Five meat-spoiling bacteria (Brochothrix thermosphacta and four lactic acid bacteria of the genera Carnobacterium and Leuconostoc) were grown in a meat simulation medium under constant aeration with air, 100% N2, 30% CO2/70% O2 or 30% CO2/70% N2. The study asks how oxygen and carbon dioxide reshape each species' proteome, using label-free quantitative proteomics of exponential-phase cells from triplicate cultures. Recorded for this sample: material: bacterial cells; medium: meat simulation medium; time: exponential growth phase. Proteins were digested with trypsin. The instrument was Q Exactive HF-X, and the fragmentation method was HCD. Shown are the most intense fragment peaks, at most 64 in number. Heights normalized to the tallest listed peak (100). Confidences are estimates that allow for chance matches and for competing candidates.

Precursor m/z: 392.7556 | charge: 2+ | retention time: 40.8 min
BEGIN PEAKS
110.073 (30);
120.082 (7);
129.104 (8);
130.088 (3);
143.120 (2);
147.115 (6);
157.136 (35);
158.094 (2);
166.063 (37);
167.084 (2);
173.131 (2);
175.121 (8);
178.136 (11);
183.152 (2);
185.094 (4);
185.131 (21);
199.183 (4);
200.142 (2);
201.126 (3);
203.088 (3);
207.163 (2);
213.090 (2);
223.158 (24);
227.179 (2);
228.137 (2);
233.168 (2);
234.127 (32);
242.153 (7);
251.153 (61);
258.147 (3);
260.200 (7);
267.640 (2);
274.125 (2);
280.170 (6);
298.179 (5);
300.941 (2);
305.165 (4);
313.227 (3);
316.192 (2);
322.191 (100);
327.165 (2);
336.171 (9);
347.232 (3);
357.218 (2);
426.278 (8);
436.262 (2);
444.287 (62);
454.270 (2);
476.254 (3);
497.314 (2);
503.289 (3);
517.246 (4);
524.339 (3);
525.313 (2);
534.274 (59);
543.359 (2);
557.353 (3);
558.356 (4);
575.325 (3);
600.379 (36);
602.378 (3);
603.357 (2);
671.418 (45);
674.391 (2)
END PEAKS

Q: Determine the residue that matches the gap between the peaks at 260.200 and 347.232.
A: Gap of 87.032 observed, consistent with residue mass 87.032 for serine (S).

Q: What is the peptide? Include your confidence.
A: IAGVPSLK
Match probability: 99%

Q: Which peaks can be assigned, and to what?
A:
129.104 → y1-H2O
130.088 → y1-NH3
147.115 → y1
157.136 → a2
185.131 → b2
228.137 → internal AGV
242.153 → b3
260.200 → y2
280.170 → internal PSL-H2O
298.179 → internal PSL
347.232 → y3
426.278 → y4-H2O
444.287 → y4
497.314 → a6
525.313 → b6
543.359 → y5
600.379 → y6
671.418 → y7